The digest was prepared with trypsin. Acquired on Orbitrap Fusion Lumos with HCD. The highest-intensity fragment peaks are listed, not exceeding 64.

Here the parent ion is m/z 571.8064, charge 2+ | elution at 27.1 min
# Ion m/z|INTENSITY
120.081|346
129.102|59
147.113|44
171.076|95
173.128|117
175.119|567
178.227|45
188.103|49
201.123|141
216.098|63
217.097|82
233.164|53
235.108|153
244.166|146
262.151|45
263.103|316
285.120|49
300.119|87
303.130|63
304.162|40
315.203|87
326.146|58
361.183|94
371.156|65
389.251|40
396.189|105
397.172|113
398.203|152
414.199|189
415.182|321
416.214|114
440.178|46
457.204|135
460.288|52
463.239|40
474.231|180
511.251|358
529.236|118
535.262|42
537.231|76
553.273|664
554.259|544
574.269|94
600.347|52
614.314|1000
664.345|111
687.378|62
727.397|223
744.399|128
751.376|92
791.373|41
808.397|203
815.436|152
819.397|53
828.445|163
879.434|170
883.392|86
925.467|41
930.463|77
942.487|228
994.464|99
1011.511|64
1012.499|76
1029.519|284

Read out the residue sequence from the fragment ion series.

From precursor m/z 571.8064 and charge 2+, the neutral mass comes to 1141.598 Da.

In the y series, reading runs from the C-terminus and begins at water plus a proton (19.018):
y1 147.113: +128.095 = K
y2 244.166: +97.053 = P
y3 315.203: +71.037 = A
y 614.314: +299.111 = a gap, left open
y 727.397: +113.083 = L/I
y 828.445: +101.048 = T
y 942.487: +114.042 = N
y 1029.519: +87.032 = S
Difference between MH+ and the last y ion: 113.09 = L/I

The b series goes from the N-terminus, and its starting value is a proton (1.007):
b2 201.123: +200.116 = a gap that may be L/I + S, or T + V (this step gives no order)
b4 416.214: +215.091 = a gap that may be N + T, or Q + S (this step gives no order)

Together the steps give LSNTL<299.111>APK, with each open stretch written as its mass. Each L may be isoleucine.

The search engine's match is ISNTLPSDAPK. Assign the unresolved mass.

299.111: PSD, 299.112 by calculation
The peptide's calculated mass is 1141.598 Da.

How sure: 99%
Fragment matches: {"129.102": "y1-H2O", "147.113": "y1", "173.128": "a2", "201.123": "b2", "244.166": "y2", "285.120": "internal-SNT-H2O", "300.119": "internal-PSD", "303.130": "internal-SNT", "315.203": "y3", "371.156": "internal-PSDA", "398.203": "b4-H2O", "416.214": "b4", "463.239": "y9-NH3++", "614.314": "y6", "727.397": "y7", "828.445": "y8", "925.467": "y9-NH3", "942.487": "y9", "1011.511": "y10-H2O", "1012.499": "y10-NH3", "1029.519": "y10"}